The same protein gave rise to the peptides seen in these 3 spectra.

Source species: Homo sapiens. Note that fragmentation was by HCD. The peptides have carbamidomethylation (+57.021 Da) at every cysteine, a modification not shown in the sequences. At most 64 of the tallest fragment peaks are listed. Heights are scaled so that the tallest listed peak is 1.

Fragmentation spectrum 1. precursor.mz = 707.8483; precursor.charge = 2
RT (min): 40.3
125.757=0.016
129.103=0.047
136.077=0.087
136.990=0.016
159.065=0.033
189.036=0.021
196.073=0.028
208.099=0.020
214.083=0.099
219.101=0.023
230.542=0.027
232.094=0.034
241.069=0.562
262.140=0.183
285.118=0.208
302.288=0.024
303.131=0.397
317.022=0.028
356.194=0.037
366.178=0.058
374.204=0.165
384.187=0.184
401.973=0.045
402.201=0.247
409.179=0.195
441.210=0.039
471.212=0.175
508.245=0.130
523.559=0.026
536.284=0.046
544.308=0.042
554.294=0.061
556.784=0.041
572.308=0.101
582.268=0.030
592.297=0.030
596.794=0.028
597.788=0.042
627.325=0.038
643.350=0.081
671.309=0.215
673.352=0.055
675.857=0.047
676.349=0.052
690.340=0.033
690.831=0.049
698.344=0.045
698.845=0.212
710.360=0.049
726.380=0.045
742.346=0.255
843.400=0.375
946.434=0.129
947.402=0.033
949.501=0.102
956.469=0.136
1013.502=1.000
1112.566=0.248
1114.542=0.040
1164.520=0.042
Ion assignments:
262.140: y(2)
409.179: y(3)
508.245: y(4)
671.309: y(5)
742.346: y(6)
843.400: y(7)
956.469: y(8)
1013.502: y(9)
1112.566: y(10)
556.784: y(10)^2
592.297: y(11)^2
232.094: b(3)
303.131: b(4)
402.201: b(5)
572.308: b(7)
673.352: b(8)
949.501: y(9)-64
214.083: b(3)-18
285.118: b(4)-18
384.187: b(5)-18
441.210: b(6)-18
554.294: b(7)-18
726.380: b(9)-18
374.204: a(5)
544.308: a(7)
698.845: prec-18^2
136.077: immonium Y
Peptide candidates:
1. GSSAVGLTAYVM(ox)KD: 99%

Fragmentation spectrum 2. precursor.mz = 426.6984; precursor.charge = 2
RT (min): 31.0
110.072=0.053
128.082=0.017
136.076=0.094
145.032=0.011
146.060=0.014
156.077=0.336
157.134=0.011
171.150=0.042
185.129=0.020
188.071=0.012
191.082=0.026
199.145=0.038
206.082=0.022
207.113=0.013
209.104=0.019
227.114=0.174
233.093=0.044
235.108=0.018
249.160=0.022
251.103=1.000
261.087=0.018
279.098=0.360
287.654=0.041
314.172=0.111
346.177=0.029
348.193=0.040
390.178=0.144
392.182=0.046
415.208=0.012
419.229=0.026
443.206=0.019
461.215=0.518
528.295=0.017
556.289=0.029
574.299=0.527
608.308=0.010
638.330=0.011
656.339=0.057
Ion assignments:
156.077: y(1)
227.114: y(2)
390.178: y(3)
461.215: y(4)
574.299: y(5)
287.654: y(5)^2
279.098: b(2)
392.182: b(3)
209.104: y(2)-18
443.206: y(4)-18
261.087: b(2)-18
251.103: a(2)
157.134: IA-28 internal
185.129: IA internal
207.113: AY-28 internal
235.108: AY internal
348.193: YIA internal
419.229: IAYA internal
110.072: immonium H
136.076: immonium Y
Peptide candidates:
1. DYIAYAH: 99%

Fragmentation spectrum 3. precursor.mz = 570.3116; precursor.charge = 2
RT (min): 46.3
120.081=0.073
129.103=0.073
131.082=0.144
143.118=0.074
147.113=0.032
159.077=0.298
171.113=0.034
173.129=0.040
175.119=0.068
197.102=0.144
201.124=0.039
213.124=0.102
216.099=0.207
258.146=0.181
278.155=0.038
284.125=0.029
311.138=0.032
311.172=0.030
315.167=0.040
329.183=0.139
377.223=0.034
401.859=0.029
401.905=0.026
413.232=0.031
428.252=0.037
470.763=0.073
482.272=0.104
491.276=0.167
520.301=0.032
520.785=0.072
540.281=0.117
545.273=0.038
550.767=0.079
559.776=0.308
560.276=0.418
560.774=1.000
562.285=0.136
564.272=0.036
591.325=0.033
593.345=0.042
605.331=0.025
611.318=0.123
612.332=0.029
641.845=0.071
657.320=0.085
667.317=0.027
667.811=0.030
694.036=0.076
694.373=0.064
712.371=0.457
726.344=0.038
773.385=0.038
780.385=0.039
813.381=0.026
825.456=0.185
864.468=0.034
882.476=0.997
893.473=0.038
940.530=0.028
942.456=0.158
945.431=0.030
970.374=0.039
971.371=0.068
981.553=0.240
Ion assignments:
147.113: y(1)
278.155: y(2)
377.223: y(3)
540.281: y(4)
611.318: y(5)
712.371: y(6)
825.456: y(7)
413.232: y(7)^2
882.476: y(8)
981.553: y(9)
491.276: y(9)^2
159.077: b(2)
258.146: b(3)
315.167: b(4)
428.252: b(5)
129.103: y(1)-18
864.468: y(8)-18
482.272: y(9)-18^2
131.082: a(2)
143.118: AV-28 internal
171.113: AV internal
Peptide candidates:
1. SAVGLTAYVMK: 99%

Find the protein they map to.
DNA replication licensing factor MCM4 (MCM4, P33991).

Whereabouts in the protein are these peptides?
GSSAVGLTAYVMKD (537-550), SAVGLTAYVMK (539-549), DYIAYAH (689-695).

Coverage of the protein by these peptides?
21 of 863 amino acid residues (2%).